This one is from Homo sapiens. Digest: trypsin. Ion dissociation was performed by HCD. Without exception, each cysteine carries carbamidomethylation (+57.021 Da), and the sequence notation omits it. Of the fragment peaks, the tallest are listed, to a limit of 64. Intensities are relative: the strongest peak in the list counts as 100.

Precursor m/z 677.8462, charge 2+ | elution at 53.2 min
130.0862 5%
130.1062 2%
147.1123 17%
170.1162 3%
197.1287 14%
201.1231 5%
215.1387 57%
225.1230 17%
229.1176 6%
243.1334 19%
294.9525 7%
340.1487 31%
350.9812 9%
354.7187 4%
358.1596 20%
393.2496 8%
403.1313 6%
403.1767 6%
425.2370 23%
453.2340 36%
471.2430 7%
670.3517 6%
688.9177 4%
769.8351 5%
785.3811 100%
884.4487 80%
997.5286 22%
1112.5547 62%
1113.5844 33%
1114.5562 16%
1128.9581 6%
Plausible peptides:
1. Q[Deamidated]IDLVDNYFVK (0.99)
Modified residues: deamidation on Q1
Intensity explained: 78%
Cleavages seen: 7 of 10
Protein match: E3 ubiquitin-protein ligase TRIM33 (TRIM33, Q9UPN9)
Protein positions: 190-200
Species: Homo sapiens
Order not shown by the fragments: Q1-I2, N7-Y8, F9-V10
Marked peaks: 130.0862 -> y1-NH3, 147.1123 -> y1, 201.1231 -> int. ID-CO, 215.1387 -> a2, 225.1230 -> b2-H2O, 229.1176 -> int. ID, 243.1334 -> b2, 340.1487 -> b3-H2O, 358.1596 -> b3, 393.2496 -> y3, 453.2340 -> b4-H2O, 471.2430 -> b4, 670.3517 -> y5, 785.3811 -> y6, 884.4487 -> y7, 997.5286 -> y8, 1112.5547 -> y9